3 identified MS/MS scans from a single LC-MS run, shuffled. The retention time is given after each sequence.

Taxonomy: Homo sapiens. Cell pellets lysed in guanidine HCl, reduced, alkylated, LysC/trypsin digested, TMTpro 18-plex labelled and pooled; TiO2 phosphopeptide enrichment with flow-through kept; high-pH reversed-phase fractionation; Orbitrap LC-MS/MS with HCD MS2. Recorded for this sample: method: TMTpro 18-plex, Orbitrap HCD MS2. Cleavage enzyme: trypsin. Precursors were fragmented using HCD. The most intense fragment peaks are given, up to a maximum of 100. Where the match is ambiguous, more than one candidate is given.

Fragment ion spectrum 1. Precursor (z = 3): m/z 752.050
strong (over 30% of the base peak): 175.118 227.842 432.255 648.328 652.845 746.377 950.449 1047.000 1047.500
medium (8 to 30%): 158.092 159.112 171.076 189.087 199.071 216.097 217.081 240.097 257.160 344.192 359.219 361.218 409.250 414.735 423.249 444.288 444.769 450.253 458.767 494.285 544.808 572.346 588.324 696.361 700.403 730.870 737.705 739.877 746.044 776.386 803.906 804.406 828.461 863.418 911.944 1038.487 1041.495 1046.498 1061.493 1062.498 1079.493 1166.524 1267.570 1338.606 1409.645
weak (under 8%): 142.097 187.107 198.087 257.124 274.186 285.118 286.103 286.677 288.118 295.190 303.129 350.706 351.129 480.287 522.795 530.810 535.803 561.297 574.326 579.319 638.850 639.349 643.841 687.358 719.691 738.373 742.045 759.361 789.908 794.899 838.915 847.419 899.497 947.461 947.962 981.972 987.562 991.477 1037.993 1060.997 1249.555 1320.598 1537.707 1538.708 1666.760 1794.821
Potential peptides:
- [TMTpro]-RQQQAATSESSQSEASVR [0.99]
Assignments: 158.092 -> y1-NH3; 159.112 -> SV-CO internal; 171.076 -> TS-H2O internal; 175.118 -> y1; 187.107 -> SV internal; 189.087 -> TS internal; 198.087 -> SQ-H2O internal; 199.071 -> SE-H2O internal; 216.097 -> SQ internal; 217.081 -> SE internal; 257.124 -> QQ internal; 257.160 -> y2-NH3; 274.186 -> y2; 285.118 -> SSQ-H2O internal; 286.677 -> b2-NH3²⁺; 288.118 -> SEA internal; 295.190 -> b2²⁺; 303.129 -> SSQ internal; 344.192 -> y3-NH3; 350.706 -> b3-NH3²⁺; 359.219 -> b3²⁺; 361.218 -> y3; 414.735 -> b4-NH3²⁺; 423.249 -> b4²⁺; 432.255 -> y4; 450.253 -> b5-NH3²⁺; 458.767 -> b5²⁺; 494.285 -> b6²⁺; 535.803 -> b7-H2O²⁺; 544.808 -> b7²⁺; 561.297 -> y5; 572.346 -> b2-NH3; 579.319 -> b8-H2O²⁺; 588.324 -> b8²⁺; 643.841 -> b9-H2O²⁺; 648.328 -> y6; 652.845 -> b9²⁺; 687.358 -> b10-H2O²⁺; 696.361 -> b10²⁺; 700.403 -> b3-NH3; 730.870 -> b11-H2O²⁺; 739.877 -> b11²⁺; 746.044 -> precursor-H2O³⁺; 746.377 -> precursor-NH3³⁺; 759.361 -> y7-NH3; 776.386 -> y7; 794.899 -> b12-H2O²⁺; 803.906 -> b12²⁺; 804.406 -> b12²⁺ isotope; 828.461 -> b4-NH3; 838.915 -> b13-NH3²⁺; 847.419 -> b13²⁺; 863.418 -> y8; 899.497 -> b5-NH3; 911.944 -> b14²⁺; 947.461 -> b15²⁺; 947.962 -> b15²⁺ isotope; 950.449 -> y9; 981.972 -> b16-H2O²⁺; 987.562 -> b6; 1079.493 -> y10; 1166.524 -> y11; 1249.555 -> y12-H2O; 1267.570 -> y12; 1320.598 -> y13-H2O; 1338.606 -> y13; 1409.645 -> y14; 1537.707 -> y15; 1538.708 -> y15 isotope
tR = 66.8 min

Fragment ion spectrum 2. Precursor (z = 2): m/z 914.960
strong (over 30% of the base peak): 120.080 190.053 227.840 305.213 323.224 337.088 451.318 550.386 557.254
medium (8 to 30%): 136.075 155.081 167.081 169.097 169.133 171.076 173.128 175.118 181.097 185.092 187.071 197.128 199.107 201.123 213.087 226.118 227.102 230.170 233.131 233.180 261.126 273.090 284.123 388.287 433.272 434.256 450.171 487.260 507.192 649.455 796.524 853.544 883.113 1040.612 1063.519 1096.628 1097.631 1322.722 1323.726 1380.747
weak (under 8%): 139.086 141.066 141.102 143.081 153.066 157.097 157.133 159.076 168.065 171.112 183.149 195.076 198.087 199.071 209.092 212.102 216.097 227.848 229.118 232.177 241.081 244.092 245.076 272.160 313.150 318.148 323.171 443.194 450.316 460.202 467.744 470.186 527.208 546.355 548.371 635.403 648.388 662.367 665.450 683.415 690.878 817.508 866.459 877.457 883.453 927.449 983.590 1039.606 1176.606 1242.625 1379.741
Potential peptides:
- [Acetyl]-M[Oxidation]M[Oxidation]LGPEGGEGFVVK[TMTpro] [0.99]
Assignments: 120.080 -> imm F; 190.053 -> b1; 244.092 -> EGG internal; 273.090 -> b2-CH4SO; 284.123 -> GPE internal; 305.213 -> cleaved tag; 318.148 -> M[Oxidation]LG internal; 337.088 -> b2; 443.194 -> b4-CH4SO; 450.171 -> b3; 451.318 -> y1; 470.186 -> PEGGE internal; 507.192 -> b4; 527.208 -> PEGGEG internal; 550.386 -> y2; 649.455 -> y3; 796.524 -> y4; 853.544 -> y5; 1039.606 -> y7; 1096.628 -> y8; 1322.722 -> y10; 1379.741 -> y11
tR = 169.4 min

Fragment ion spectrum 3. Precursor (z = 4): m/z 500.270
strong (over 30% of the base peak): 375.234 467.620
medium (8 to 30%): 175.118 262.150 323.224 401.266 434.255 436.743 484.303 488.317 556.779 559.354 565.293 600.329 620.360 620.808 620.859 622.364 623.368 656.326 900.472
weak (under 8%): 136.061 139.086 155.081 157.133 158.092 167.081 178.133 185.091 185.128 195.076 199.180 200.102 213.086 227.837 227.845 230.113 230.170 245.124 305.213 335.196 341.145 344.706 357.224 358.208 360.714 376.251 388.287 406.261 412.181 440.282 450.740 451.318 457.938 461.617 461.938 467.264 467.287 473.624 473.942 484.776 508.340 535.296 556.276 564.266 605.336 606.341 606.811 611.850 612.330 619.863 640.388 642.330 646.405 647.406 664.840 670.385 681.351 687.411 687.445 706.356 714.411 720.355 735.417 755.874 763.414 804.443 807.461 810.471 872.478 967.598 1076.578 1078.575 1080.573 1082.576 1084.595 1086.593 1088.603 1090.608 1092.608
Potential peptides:
- [TMTpro]-LESEHPDQAQAILSR [0.99]
Assignments: 158.092 -> y1-NH3; 175.118 -> y1; 245.124 -> y2-NH3; 262.150 -> y2; 305.213 -> cleaved tag; 341.145 -> PDQ internal; 357.224 -> y3-H2O; 358.208 -> y3-NH3; 375.234 -> y3; 412.181 -> PDQA internal; 450.740 -> b5²⁺; 488.317 -> y4; 556.779 -> b7²⁺; 559.354 -> y5; 620.808 -> b8²⁺; 656.326 -> b9²⁺; 670.385 -> y6-NH3; 687.411 -> y6; 720.355 -> b10²⁺; 735.417 -> a4; 755.874 -> b11²⁺; 763.414 -> b4; 872.478 -> a5; 900.472 -> b5; 1080.573 -> y10-H2O
tR = 97.2 min